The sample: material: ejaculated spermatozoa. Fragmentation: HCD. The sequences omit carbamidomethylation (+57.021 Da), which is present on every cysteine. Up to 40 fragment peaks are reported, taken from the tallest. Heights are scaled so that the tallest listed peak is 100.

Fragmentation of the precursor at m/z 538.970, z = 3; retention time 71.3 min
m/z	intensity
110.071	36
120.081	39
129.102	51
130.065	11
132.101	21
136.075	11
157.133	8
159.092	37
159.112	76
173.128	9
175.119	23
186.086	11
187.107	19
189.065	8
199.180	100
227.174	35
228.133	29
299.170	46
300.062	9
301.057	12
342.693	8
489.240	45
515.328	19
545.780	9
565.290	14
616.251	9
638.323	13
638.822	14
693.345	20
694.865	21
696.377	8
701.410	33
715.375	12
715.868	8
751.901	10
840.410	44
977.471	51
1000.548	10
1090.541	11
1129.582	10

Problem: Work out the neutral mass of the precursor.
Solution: Take the m/z, subtract 1.00728, multiply what remains by 3, and you get 1613.888 Da.

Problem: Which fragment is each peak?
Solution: 199.18 [a2] | 977.47 [y7] | 299.17 [internal-LNA] | 489.24 [y7++] | 840.41 [y6] | 120.08 [imm(F)] | 159.09 [imm(W)] | 110.07 [imm(H)] | 227.17 [b2] | 228.13 [internal-LN] | 175.12 [y1] | 694.87 [y11++] | 693.35 [y5] | 638.82 [y10++ isotope] | 565.29 [y4] | 638.32 [y10++] | 1090.54 [y8] | 186.09 [internal-NA] | 545.78 [y8++]

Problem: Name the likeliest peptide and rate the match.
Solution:
#1 LLLNAIHFQGFWR [99%]

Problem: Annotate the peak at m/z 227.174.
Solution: m/z 227.174: b2, the first 2 residues (LL), charge 1+.

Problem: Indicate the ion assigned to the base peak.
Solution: The signal at m/z 199.180 corresponds to a2, namely the first 2 residues (LL), charge 1+, minus CO.

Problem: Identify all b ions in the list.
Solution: b2.

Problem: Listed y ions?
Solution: y1, y4, y5, y6, y7, y8, y10 and y11.